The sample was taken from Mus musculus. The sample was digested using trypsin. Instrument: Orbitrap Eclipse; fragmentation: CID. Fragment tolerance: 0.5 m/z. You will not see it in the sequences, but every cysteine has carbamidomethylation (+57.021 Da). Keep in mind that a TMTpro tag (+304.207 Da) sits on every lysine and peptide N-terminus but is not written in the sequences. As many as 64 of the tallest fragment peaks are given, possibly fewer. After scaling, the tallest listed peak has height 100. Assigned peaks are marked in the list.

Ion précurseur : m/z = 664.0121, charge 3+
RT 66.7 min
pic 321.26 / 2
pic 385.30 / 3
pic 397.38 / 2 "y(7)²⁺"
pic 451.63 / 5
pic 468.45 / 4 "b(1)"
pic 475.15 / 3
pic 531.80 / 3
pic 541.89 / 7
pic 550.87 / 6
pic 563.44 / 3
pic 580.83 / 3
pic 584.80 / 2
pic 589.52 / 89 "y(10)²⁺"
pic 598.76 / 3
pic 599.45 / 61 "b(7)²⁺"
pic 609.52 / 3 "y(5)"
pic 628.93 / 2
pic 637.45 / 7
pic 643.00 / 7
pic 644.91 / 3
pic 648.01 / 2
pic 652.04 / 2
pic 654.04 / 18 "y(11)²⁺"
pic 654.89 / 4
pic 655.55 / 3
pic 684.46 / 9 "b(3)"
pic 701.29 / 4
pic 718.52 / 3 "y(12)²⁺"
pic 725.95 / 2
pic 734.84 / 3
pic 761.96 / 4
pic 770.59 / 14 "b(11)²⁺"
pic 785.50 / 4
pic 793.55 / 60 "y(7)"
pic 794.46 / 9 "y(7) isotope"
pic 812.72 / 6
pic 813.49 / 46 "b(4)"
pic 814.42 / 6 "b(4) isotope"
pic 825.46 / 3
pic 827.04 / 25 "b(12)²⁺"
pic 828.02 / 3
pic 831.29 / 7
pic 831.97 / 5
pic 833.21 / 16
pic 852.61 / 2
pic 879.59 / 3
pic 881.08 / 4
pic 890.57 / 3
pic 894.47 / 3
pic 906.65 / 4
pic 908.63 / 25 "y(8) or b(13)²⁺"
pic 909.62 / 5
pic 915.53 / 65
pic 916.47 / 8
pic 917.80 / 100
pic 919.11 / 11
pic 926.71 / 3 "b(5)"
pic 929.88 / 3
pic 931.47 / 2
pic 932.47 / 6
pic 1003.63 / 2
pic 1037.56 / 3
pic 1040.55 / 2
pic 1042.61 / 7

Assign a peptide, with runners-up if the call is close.
YSEELRDPSSALYR
Probability correct: 99%
Alternative assignments: none